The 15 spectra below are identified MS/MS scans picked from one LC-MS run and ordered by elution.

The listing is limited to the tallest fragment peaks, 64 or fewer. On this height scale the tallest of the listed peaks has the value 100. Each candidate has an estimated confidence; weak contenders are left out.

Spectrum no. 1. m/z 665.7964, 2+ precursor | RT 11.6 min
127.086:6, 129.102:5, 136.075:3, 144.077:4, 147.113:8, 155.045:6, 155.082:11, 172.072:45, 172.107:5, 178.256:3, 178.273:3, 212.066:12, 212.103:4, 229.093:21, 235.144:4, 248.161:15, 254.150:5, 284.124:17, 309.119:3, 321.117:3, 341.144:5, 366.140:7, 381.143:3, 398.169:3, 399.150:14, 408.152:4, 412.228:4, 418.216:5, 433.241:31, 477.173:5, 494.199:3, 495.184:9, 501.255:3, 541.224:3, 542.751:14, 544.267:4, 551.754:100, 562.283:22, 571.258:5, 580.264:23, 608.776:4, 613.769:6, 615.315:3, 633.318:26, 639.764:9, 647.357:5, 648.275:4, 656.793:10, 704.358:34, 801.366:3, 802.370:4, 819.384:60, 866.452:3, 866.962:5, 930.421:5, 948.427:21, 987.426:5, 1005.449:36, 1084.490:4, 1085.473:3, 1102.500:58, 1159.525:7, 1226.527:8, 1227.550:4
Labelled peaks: 551.754 y11(2+) | 819.384 y8 | 1102.500 y11 | 172.072 b2 | 1005.449 y10 | 704.358 y7 | 433.241 y4 | 633.318 y6 | 580.264 y12(2+) | 562.283 y5 | 229.093 b3 | 948.427 y9 | 284.124 PGE internal | 248.161 y2 | 542.751 y11-H2O(2+) | 399.150 PGED internal | 212.066 b3-NH3 | 155.082 GP internal | 656.793 parent-H2O(2+) | 495.184 b6-NH3 | 147.113 y1 | 366.140 b5-NH3 | 1159.525 y12 | 155.045 b2-NH3 | 127.086 GP-CO internal | 930.421 y9-H2O | 571.258 y12-H2O(2+) | 341.144 GPGE internal | 129.102 y1-H2O | 1084.490 y11-H2O | 212.103 GGP internal | 608.776 y13(2+) | 144.077 a2 | 615.315 y6-H2O | 309.119 b4-NH3 | 494.199 b6-H2O | 1085.473 y11-NH3 | 541.224 PGEDAA internal
Proposed peptide: NGGPGEDAAEGQTK, 99%
From protein: Cell growth-regulating nucleolar protein (Lyar, Q08288); Location: 260-273

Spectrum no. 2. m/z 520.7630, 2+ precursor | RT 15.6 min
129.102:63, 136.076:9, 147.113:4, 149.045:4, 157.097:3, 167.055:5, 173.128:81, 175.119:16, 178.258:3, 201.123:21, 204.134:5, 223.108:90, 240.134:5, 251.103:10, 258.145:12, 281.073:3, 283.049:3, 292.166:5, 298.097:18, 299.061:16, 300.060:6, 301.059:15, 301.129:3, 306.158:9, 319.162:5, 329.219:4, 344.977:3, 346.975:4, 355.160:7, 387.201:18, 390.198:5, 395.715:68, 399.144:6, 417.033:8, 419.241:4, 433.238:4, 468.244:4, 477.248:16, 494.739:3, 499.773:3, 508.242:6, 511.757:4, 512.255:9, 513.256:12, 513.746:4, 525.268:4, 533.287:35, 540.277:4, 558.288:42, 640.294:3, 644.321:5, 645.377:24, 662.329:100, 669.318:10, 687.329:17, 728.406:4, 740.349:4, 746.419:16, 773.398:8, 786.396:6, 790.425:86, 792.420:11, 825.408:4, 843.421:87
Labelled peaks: 662.329 y5 | 223.108 a2 | 790.425 y6 | 395.715 y6(2+) | 533.287 y4 | 387.201 y6-NH3(2+) | 175.119 y1 | 477.248 y7(2+) | 258.145 KE internal | 251.103 b2 | 136.076 imm Y | 512.255 parent-NH3(2+) | 306.158 y2 | 773.398 y6-NH3 | 508.242 b4 | 240.134 KE-H2O internal | 644.321 y5-H2O | 292.166 YK internal | 468.244 y7-H2O(2+) | 511.757 parent-H2O(2+) | 419.241 y3
Proposed peptide: SYKENIMR, 99%

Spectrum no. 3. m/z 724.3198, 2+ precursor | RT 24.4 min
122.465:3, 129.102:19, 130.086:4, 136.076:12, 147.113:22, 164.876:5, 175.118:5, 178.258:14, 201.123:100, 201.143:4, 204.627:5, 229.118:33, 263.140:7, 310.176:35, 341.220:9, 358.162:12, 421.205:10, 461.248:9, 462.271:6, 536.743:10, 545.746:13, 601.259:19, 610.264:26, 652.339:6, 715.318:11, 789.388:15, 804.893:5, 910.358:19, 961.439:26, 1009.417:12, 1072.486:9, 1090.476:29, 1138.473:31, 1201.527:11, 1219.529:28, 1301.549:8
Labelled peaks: 201.123 a2 | 310.176 y2 | 229.118 b2 | 1138.473 b10 | 1090.476 y9 | 1219.529 y10 | 610.264 y10(2+) | 961.439 y8 | 147.113 y1 | 129.102 y1-H2O | 601.259 y10-H2O(2+) | 910.358 b8 | 789.388 y6 | 545.746 y9(2+) | 358.162 b3 | 1009.417 b9 | 136.076 imm Y | 1201.527 y10-H2O | 715.318 parent-H2O(2+) | 536.743 y9-H2O(2+) | 421.205 y3-H2O | 1072.486 y9-H2O | 1301.549 b11 | 652.339 y5 | 130.086 y1-NH3
Proposed peptide: DIEEGDHNVEYK, 99%
From protein: Four and a half LIM domains 4 (Fhl4, Q8CDC8); Location: 106-117

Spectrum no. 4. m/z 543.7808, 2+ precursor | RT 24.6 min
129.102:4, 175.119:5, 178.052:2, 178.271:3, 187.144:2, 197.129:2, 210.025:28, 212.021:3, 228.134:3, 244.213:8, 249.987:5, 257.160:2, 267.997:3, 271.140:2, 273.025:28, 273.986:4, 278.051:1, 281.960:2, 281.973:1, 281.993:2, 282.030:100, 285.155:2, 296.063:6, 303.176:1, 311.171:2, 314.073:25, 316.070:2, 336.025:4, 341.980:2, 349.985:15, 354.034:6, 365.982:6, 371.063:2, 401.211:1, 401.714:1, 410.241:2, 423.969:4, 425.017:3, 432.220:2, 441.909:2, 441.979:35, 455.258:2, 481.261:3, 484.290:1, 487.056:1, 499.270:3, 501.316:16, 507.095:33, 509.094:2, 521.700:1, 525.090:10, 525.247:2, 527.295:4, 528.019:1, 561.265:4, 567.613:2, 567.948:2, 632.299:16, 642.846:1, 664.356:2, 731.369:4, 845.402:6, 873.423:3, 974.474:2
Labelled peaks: 632.299 y6 | 845.402 y8 | 175.119 y1 | 561.265 y5 | 731.369 y7 | 432.220 y4 | 455.258 b5 | 303.176 y3
Proposed peptide: AGLNVAEEGAR, 90%
From protein: Phospholipase B1, membrane-associated (Plb1, Q3TTY0); Location: 1168-1178

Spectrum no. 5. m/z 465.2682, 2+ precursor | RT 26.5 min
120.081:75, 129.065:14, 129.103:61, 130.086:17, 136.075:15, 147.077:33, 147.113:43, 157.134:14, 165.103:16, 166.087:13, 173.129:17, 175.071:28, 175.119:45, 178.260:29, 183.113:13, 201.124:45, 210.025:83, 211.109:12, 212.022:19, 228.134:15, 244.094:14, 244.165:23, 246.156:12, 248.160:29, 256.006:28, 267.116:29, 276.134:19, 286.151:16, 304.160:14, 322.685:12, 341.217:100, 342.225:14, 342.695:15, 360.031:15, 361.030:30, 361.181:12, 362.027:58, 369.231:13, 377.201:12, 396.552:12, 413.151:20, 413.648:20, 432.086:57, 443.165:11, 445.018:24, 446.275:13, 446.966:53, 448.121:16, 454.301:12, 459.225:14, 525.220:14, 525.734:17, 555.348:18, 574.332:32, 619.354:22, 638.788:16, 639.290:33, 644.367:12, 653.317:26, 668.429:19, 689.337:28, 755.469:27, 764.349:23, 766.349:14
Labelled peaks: 341.217 y3 | 129.103 y1-H2O | 147.113 y1 | 147.077 a2 | 175.071 b2 | 755.469 y7 | 244.165 y2 | 668.429 y6 | 555.348 y5 | 130.086 y1-NH3 | 244.094 b3-H2O | 369.231 y7-H2O(2+) | 454.301 y4
Proposed peptide: SSSLTLPPK, 99%
From protein: Tripeptidyl-peptidase 2 (Tpp2, Q64514); Location: 936-944

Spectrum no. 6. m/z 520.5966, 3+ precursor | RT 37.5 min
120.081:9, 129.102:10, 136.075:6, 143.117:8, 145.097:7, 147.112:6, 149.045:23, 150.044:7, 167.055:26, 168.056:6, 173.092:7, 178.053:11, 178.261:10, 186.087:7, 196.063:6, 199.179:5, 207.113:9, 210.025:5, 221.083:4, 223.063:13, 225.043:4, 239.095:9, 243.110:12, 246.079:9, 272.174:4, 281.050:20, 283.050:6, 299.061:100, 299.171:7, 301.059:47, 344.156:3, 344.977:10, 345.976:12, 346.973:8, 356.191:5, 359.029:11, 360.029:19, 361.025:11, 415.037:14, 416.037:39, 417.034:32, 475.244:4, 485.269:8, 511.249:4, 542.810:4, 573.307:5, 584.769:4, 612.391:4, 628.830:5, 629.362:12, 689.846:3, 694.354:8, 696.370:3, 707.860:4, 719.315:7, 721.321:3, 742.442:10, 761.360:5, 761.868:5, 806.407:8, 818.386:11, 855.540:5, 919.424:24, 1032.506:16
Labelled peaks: 919.424 y7 | 1032.506 y8 | 818.386 y6 | 694.354 y12(2+) | 145.097 a2 | 719.315 y5 | 173.092 b2 | 136.075 imm Y | 573.307 y9(2+) | 475.244 y3 | 511.249 b6-NH3
Proposed peptide: ATGGQIITVEDHYR, 90%
From protein: Transketolase-like protein 2 (Tktl2, Q9D4D4); Location: 556-569

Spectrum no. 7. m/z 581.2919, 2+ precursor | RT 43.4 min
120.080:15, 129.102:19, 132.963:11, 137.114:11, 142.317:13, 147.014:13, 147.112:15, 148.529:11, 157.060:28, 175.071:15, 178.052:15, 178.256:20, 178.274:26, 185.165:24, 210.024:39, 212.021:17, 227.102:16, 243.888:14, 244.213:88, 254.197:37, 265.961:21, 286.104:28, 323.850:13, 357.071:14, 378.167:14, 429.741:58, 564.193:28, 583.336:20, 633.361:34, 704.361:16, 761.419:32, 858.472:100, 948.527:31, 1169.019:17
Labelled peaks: 858.472 y8 | 429.741 y8(2+) | 633.361 y5 | 761.419 y7 | 286.104 b3-H2O | 157.060 b2-H2O | 129.102 y1-H2O | 175.071 b2 | 120.080 imm F | 147.112 y1
Proposed peptide: SSEPGAPEIFK, 99%
From protein: DnaJ homolog subfamily B member 13 (Dnajb13, Q80Y75); Location: 36-46

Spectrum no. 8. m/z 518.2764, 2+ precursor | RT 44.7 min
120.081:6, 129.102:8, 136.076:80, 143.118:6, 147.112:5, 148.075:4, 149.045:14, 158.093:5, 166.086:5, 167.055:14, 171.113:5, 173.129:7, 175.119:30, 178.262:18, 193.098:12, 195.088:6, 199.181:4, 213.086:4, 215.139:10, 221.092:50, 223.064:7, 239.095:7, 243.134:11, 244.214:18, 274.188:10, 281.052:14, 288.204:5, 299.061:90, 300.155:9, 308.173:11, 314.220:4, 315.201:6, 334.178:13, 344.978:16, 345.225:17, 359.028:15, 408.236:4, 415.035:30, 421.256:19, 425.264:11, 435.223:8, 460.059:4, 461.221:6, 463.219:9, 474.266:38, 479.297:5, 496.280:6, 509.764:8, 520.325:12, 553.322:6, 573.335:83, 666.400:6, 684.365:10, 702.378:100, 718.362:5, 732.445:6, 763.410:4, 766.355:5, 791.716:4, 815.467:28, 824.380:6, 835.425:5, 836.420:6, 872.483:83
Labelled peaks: 702.378 y6 | 573.335 y5 | 872.483 y8 | 136.076 imm Y | 221.092 b2 | 474.266 y4 | 175.119 y1 | 815.467 y7 | 345.225 y3 | 334.178 b3 | 193.098 a2 | 243.134 LE internal | 274.188 y2 | 684.365 y6-H2O | 215.139 LE-CO internal | 463.219 b4 | 300.155 GLE internal | 509.764 parent-NH3(2+) | 435.223 a4 | 143.118 GL-CO internal | 171.113 GL internal | 158.093 y1-NH3 | 408.236 y7(2+)
Proposed peptide: YGLEVEAVR, 99%
From protein: Spermatogenesis-associated protein 20 (Spata20, Q80YT5); Location: 474-482

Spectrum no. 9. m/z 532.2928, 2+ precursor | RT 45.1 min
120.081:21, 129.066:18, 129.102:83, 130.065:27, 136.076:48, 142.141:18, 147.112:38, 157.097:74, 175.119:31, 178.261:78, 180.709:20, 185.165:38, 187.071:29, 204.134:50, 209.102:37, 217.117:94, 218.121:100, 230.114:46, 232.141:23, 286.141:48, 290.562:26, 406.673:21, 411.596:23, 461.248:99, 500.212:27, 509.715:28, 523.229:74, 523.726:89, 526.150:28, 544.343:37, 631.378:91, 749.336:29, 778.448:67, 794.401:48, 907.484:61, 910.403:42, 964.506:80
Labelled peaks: 631.378 y7 | 129.102 a2 | 964.506 y10 | 157.097 b2 | 778.448 y8 | 907.484 y9 | 204.134 y2 | 286.141 b3 | 147.112 y1 | 544.343 y6 | 120.081 imm F
Proposed peptide: VGEFSGALVGK, 99%
From protein: Thioredoxin domain-containing protein 2 (Txndc2, Q6P902); Location: 496-506

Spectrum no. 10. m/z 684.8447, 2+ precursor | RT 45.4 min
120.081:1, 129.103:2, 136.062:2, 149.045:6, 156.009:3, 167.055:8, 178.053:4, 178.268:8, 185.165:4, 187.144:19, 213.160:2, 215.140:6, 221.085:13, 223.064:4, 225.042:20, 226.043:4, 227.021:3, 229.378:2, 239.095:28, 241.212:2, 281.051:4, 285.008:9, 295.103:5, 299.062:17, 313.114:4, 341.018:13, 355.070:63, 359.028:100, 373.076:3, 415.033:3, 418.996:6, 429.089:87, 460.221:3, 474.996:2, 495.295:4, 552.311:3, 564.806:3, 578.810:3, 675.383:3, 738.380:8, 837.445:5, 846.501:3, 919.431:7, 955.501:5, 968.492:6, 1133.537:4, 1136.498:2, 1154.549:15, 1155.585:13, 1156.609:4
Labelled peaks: 187.144 a2 | 1154.549 y12 | 738.380 y8 | 968.492 y10 | 215.140 b2 | 837.445 y9 | 495.295 y5 | 552.311 y6 | 129.103 y1-H2O
Proposed peptide: TLGEMVDAGPGPPK, 90%
From protein: Anti-Muellerian hormone type-2 receptor (Amhr2, Q8K592); Location: 38-51

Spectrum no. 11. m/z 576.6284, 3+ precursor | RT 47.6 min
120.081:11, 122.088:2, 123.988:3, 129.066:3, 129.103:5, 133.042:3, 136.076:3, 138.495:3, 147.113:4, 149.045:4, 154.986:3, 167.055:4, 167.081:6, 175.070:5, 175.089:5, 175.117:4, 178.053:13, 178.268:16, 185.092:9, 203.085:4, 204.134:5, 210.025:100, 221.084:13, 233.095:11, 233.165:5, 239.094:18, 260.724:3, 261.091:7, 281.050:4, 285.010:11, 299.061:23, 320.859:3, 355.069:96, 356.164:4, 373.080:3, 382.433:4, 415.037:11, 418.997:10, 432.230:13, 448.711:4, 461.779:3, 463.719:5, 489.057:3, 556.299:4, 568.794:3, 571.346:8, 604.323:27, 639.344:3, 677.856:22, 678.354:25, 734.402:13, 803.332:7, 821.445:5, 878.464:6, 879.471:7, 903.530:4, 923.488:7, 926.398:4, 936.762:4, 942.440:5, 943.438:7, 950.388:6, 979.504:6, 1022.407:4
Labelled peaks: 604.323 y12(2+) | 678.354 y13(2+) iso1 | 677.856 y13(2+) | 432.230 y4 | 734.402 y14(2+) | 233.095 a2 | 120.081 imm F | 879.471 y8 | 261.091 b2 | 129.103 y1-H2O | 204.134 y2 | 356.164 b3-H2O | 147.113 y1
Proposed peptide: EMLFGSLARPGHPMGK, 90%
From protein: Nardilysin (Nrdc, Q8BHG1); Location: 338-353

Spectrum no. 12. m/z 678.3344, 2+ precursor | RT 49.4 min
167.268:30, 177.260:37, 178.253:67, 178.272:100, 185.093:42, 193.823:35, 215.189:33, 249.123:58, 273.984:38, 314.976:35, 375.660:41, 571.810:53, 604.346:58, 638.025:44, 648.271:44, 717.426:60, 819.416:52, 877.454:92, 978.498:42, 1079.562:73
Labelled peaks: 877.454 y8 | 1079.562 y10 | 717.426 y7 | 249.123 a2 | 604.346 y6 | 978.498 y9
Proposed peptide: EFTTC[+57.0215]LTTAGVR, 90%
From protein: Protein FAM114A2 (Fam114a2, Q8VE88); Location: 430-441

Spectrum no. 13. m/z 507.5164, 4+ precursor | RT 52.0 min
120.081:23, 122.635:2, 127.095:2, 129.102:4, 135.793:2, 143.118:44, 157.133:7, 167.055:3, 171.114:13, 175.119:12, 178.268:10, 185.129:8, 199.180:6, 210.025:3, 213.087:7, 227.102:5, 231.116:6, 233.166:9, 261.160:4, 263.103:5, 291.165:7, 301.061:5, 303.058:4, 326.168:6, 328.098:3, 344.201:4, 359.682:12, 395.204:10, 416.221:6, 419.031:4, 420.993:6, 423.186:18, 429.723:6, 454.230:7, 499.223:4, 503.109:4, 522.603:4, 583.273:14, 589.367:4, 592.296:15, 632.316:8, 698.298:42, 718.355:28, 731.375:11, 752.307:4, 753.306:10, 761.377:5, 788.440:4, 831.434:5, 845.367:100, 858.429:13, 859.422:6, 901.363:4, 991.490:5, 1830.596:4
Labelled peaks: 592.296 y10(2+) | 858.429 y7 | 175.119 y1 | 731.375 b7 | 395.204 y10(3+) | 632.316 b6 | 429.723 y7(2+) | 761.377 y6
Proposed peptide: KGESVMVLPDLPEEEAKR, 90%
From protein: Peroxiredoxin-6 (Prdx6b, Q8BG37); Location: 183-200
Probably co-isolated: GLFDEYGSK/2 at m/z 508.24, with 171.114 b2 | 291.165 y3 | 454.230 y4 | 583.273 y5 | 698.298 y6 | 845.367 y7

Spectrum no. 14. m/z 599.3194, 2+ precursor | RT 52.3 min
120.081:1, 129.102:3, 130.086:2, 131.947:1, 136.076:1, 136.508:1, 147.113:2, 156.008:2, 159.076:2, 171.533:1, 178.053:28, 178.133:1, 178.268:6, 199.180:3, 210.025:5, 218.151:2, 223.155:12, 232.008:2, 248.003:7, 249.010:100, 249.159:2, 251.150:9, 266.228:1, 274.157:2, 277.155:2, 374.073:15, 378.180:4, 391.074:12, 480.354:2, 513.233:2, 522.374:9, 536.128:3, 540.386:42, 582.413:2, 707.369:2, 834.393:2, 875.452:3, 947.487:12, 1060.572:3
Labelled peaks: 223.155 a2 | 947.487 y8 | 251.150 b2 | 378.180 y3 | 129.102 y1-H2O | 1060.572 y9 | 707.369 b6 | 834.393 y7 | 147.113 y1 | 218.151 y2 | 130.086 y1-NH3
Proposed peptide: HILDDIIC[+57.0215]AK, 99%
From protein: Sperm acrosome-associated protein 5 (Spaca5, A2AE20); Location: 107-116

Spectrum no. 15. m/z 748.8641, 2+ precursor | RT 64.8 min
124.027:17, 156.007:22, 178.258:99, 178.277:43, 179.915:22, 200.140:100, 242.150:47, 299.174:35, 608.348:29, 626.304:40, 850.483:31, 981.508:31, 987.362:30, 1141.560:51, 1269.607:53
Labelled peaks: 200.140 a2 | 1269.607 y11 | 1141.560 y10 | 626.304 y11-H2O(2+) | 850.483 y8 | 981.508 y9 | 608.348 y6
Proposed peptide: NIQC[+57.0215]MEIFGVSAK, 90%

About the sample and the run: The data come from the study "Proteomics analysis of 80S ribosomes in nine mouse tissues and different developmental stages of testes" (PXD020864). Species: Mus musculus. Sample conditions: material: testis; time: adult; extract: 80S ribosome (monosome) proteins. The protease used was trypsin. How were the spectra acquired? On Orbitrap Fusion Lumos, using HCD.